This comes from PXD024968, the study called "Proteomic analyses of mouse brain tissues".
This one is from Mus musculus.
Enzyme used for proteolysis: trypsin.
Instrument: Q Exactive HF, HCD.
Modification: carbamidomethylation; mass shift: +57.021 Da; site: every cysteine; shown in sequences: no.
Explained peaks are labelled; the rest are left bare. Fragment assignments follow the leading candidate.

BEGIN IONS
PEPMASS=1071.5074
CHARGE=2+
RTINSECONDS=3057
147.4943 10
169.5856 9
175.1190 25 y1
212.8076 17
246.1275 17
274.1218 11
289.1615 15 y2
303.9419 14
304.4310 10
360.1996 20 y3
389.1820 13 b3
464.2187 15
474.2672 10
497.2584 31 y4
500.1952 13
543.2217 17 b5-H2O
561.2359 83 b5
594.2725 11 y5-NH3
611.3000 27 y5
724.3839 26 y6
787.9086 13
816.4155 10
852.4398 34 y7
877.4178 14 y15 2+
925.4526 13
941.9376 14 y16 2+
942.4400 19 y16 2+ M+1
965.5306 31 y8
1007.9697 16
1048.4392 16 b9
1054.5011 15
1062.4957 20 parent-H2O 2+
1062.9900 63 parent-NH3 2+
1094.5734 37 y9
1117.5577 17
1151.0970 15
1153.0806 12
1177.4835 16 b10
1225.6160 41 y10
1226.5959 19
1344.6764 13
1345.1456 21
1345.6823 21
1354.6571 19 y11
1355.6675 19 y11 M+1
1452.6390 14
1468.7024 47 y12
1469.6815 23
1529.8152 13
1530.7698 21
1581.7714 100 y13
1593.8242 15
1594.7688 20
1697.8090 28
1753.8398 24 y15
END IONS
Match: KMEGDLNEMEIQLNHANR, probability 99%
PTMs: none; Molecular formula: C87H144N28O31S2; Monoisotopic mass: 2140.9994 Da; Mass error: +0.4 ppm; Matched intensity: 64%; Bonds covered: 15 of 17; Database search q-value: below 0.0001; Observed mass: 2141.000 Da